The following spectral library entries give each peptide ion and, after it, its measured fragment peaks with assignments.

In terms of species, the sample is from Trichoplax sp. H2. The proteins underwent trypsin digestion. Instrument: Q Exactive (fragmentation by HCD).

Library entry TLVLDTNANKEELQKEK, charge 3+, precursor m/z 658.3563
m/z 136.075 intensiteit 52
m/z 143.117 intensiteit 44
m/z 147.112 intensiteit 45 <y_1>
m/z 158.091 intensiteit 13
m/z 169.133 intensiteit 14
m/z 173.054 intensiteit 12
m/z 173.129 intensiteit 17
m/z 175.118 intensiteit 59
m/z 185.165 intensiteit 82 <internal-LV-CO>
m/z 187.144 intensiteit 999 <a_2>
m/z 197.128 intensiteit 16 <b_2-H2O>
m/z 198.088 intensiteit 17 <internal-TN-H2O>
m/z 213.160 intensiteit 24 <internal-LV>
m/z 215.139 intensiteit 454 <b_2>
m/z 216.097 intensiteit 46 <internal-TN>
m/z 240.134 intensiteit 18
m/z 242.148 intensiteit 14 <internal-LQ>
m/z 243.133 intensiteit 51 <internal-EL>
m/z 244.165 intensiteit 55
m/z 249.159 intensiteit 17
m/z 258.143 intensiteit 26 <y_2-H2O>
m/z 262.150 intensiteit 17
m/z 268.165 intensiteit 16
m/z 276.155 intensiteit 54 <y_2>
m/z 283.109 intensiteit 18
m/z 302.097 intensiteit 53
m/z 314.206 intensiteit 66 <b_3>
m/z 330.165 intensiteit 19 <internal-LDT>
m/z 338.179 intensiteit 21
m/z 387.235 intensiteit 22
m/z 404.249 intensiteit 19 <y_3>
m/z 415.233 intensiteit 57
m/z 480.722 intensiteit 77
m/z 532.307 intensiteit 18 <y_4>
m/z 543.777 intensiteit 16
m/z 601.785 intensiteit 49
m/z 608.827 intensiteit 23 <y_10++>
m/z 640.291 intensiteit 16
m/z 642.297 intensiteit 20
m/z 645.390 intensiteit 15 <y_5>
m/z 716.375 intensiteit 80 <y_12++>
m/z 757.367 intensiteit 18
m/z 764.879 intensiteit 19 <y_13-H2O++>
m/z 765.376 intensiteit 23 <y_13-NH3++>
m/z 773.889 intensiteit 110 <y_13++>
m/z 774.390 intensiteit 117 <y_13++ isotope>
m/z 782.419 intensiteit 19
m/z 807.410 intensiteit 22
m/z 819.174 intensiteit 13
m/z 821.427 intensiteit 17 <y_14-H2O++>
m/z 821.928 intensiteit 54
m/z 822.416 intensiteit 18
m/z 830.429 intensiteit 240 <y_14++>
m/z 870.954 intensiteit 18 <y_15-H2O++>
m/z 871.451 intensiteit 63 <y_15-NH3++>
m/z 879.964 intensiteit 308 <y_15++>
m/z 885.458 intensiteit 19 <y_7-H2O>
m/z 902.449 intensiteit 56
m/z 903.476 intensiteit 23 <y_7>
m/z 960.431 intensiteit 48
m/z 988.505 intensiteit 13
m/z 1005.467 intensiteit 16
m/z 1086.534 intensiteit 16
m/z 1145.618 intensiteit 17 <y_9>
How sure: 99%